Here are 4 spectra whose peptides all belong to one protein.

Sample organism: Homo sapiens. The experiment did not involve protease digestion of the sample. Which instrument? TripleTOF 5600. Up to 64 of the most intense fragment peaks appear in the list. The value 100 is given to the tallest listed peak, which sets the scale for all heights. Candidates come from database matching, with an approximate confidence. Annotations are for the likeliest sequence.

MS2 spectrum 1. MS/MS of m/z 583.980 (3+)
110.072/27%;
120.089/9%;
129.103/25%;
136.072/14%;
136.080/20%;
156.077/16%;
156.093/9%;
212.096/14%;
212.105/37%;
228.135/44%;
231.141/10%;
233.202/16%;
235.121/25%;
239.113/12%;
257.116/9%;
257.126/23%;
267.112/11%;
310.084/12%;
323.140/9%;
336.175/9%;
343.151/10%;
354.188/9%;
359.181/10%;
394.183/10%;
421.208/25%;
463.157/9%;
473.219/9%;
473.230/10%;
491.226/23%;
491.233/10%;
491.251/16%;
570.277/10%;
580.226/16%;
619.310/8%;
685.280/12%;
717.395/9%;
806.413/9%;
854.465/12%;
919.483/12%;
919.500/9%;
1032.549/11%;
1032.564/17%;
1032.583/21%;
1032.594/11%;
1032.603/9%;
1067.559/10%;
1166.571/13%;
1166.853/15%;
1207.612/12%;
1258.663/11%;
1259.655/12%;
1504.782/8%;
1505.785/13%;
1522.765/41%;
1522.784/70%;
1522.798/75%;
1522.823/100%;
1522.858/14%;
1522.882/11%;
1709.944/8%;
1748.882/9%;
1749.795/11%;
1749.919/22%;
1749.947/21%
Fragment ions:
110.072	immonium H
156.077	y1
228.135	b2
239.113	y2-H2O
257.126	y2
359.181	internal NML
394.183	y3
421.208	b4-H2O
473.219	internal NMLN
473.230	y4-H2O
491.233	y4
570.277	b5
717.395	y6
854.465	y7
1067.559	y9
1504.782	y13-H2O
1505.785	y13-NH3
1522.798	y13
1749.919	parent
Possible identities:
1. VQPNMLNVHLLPHTH (firm, 99%)

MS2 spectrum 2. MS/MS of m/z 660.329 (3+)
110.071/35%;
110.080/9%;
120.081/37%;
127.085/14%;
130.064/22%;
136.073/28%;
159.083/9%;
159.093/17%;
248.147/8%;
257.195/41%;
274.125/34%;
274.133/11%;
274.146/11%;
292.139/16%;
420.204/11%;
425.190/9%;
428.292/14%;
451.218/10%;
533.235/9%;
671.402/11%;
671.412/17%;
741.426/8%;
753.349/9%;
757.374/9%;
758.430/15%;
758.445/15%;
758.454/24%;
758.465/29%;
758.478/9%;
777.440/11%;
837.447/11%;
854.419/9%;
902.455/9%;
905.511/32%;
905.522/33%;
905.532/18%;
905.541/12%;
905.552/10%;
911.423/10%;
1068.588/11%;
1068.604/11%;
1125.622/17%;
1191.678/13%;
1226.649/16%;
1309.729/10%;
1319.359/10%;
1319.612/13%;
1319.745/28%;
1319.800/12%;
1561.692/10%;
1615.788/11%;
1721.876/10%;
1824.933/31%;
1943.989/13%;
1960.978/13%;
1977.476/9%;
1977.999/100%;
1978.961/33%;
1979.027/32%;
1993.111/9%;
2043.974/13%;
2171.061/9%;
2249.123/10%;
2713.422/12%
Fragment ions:
110.071	immonium H
120.081	immonium F
127.085	a2
136.073	immonium Y
159.093	immonium W
274.133	b3-H2O
292.139	b3
420.204	b4
428.292	y4
671.412	y6
741.426	y7-NH3
753.349	b6
758.454	y7
854.419	b7
905.522	y8
911.423	b8
1068.588	y9
1125.622	y10
1226.649	y11
1824.933	y15
Possible identities:
1. GPHQFWTGYFSSRPALK (good, 90%)

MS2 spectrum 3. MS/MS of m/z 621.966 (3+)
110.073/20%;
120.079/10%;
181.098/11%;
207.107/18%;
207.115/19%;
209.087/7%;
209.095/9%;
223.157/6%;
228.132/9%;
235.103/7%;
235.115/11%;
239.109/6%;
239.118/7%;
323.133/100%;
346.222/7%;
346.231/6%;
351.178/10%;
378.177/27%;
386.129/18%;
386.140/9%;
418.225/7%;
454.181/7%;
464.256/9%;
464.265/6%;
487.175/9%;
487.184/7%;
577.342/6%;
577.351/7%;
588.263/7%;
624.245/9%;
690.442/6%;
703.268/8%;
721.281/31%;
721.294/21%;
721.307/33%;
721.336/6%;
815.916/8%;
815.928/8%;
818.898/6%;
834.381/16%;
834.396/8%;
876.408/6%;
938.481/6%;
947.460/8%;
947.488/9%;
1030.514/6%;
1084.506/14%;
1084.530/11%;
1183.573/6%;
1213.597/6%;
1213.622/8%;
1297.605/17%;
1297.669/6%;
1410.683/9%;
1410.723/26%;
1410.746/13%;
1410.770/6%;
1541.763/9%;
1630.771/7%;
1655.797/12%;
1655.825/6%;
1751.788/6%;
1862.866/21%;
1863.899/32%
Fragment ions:
110.073	immonium H
181.098	a2
209.095	b2
228.132	internal LN
235.115	internal PH
239.118	internal HT
323.133	b3
351.178	internal NVH
386.129	y3
454.181	b4
464.265	internal LNVH
487.175	y4
624.245	y5
703.268	y6-H2O
721.294	y6
834.381	y7
947.460	y8
1030.514	b9
1084.506	y9
1183.573	y10
1297.605	y11
1410.723	y12
1541.763	y13
1655.797	y14
1863.899	parent
Possible identities:
1. (-17.03)-QPNMLNVHLLPHTHDD (firm, 99%)

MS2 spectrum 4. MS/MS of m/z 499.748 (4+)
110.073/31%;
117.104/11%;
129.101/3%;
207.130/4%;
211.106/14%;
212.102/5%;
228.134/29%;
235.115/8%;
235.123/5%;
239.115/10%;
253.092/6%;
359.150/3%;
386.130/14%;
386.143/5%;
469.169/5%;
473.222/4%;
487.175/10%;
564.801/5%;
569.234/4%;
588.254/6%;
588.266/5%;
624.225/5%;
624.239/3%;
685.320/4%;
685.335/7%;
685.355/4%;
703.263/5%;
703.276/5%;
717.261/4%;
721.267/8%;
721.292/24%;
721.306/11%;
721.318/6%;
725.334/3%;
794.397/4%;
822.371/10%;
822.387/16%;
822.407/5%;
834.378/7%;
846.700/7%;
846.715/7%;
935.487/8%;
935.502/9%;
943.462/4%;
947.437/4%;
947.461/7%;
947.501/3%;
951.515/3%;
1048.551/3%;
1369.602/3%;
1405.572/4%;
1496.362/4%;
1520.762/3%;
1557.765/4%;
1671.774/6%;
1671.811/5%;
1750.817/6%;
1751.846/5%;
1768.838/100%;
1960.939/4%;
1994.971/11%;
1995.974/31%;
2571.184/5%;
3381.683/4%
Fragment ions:
110.073	immonium H
211.106	b2-NH3
212.102	internal PN
228.134	b2
235.123	internal PH
239.115	internal HT
253.092	internal HD
386.130	y3
469.169	y4-H2O
473.222	internal PHTH
487.175	y4
569.234	b5-NH3
588.254	internal PHTHD
624.239	y5
685.335	internal PNM(+15.99)LNV
703.276	y6-H2O
721.292	y6
834.378	y7
947.461	y8
1557.765	y13
1671.774	y14
1750.817	y15-H2O
1751.846	y15-NH3
1768.838	y15
1995.974	parent
Possible identities:
1. VQPNM(+15.99)LNVHLLPHTHDD (firm, 99%)

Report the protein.
Lysosomal alpha-mannosidase (MAN2B1, O00754).

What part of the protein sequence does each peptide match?
VQPNMLNVHLLPHTH (58-72), VQPNMLNVHLLPHTHDD (58-74), QPNMLNVHLLPHTHDD (59-74), GPHQFWTGYFSSRPALK (383-399).

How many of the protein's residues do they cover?
A total of 34 of 1011 residues (3%).